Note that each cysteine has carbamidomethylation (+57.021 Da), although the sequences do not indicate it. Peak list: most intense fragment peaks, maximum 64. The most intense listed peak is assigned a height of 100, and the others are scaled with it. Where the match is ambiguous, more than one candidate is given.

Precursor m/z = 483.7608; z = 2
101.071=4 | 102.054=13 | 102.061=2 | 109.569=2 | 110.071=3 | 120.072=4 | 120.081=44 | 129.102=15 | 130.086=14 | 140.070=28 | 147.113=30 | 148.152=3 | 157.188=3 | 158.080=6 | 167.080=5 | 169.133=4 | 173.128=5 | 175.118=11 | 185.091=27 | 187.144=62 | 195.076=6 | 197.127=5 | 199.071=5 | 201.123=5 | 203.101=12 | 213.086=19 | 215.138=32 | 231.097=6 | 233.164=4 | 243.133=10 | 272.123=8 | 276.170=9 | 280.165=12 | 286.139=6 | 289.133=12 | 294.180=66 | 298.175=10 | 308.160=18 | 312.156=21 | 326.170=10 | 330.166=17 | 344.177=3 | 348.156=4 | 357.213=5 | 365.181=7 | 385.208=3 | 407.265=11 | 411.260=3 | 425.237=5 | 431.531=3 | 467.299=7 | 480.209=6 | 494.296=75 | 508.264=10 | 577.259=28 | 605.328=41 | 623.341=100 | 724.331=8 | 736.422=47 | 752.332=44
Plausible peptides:
1) ETIESLFK: 0.50
2) ETIESIFK: 0.50
The sequence fits with Ile and with Leu.
Assigned peaks for the first candidate:
101.071=4 (?) | 102.054=13 (a1) | 102.061=2 (?) | 109.569=2 (?) | 110.071=3 (?) | 120.072=4 (?) | 120.081=44 (F immonium) | 129.102=15 (y1-H2O) | 130.086=14 (y1-NH3) | 140.070=28 (?) | 147.113=30 (y1) | 148.152=3 (?) | 157.188=3 (?) | 158.080=6 (?) | 167.080=5 (?) | 169.133=4 (?) | 173.128=5 (internal SL-CO) | 175.118=11 (?) | 185.091=27 (?) | 187.144=62 (internal TI-CO) | 195.076=6 (?) | 197.127=5 (internal TI-H2O) | 199.071=5 (?) | 201.123=5 (internal SL) | 203.101=12 (a2) | 213.086=19 (b2-H2O) | 215.138=32 (internal TI) | 231.097=6 (b2) | 233.164=4 (?) | 243.133=10 (internal IE) | 272.123=8 (?) | 276.170=9 (y2-H2O) | 280.165=12 (?) | 286.139=6 (?) | 289.133=12 (?) | 294.180=66 (y2) | 298.175=10 (?) | 308.160=18 (?) | 312.156=21 (internal IES-H2O) | 326.170=10 (b3-H2O) | 330.166=17 (internal IES) | 344.177=3 (b3) | 348.156=4 (?) | 357.213=5 (?) | 365.181=7 (?) | 385.208=3 (?) | 407.265=11 (y3) | 411.260=3 (?) | 425.237=5 (?) | 431.531=3 (?) | 467.299=7 (?) | 480.209=6 (?) | 494.296=75 (y4) | 508.264=10 (?) | 577.259=28 (?) | 605.328=41 (y5-H2O) | 623.341=100 (y5) | 724.331=8 (?) | 736.422=47 (y6) | 752.332=44 (?)

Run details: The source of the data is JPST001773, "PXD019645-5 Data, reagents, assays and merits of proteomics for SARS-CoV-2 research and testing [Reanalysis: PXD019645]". The peptides result from digestion with trypsin. Instrument = Orbitrap Fusion Lumos.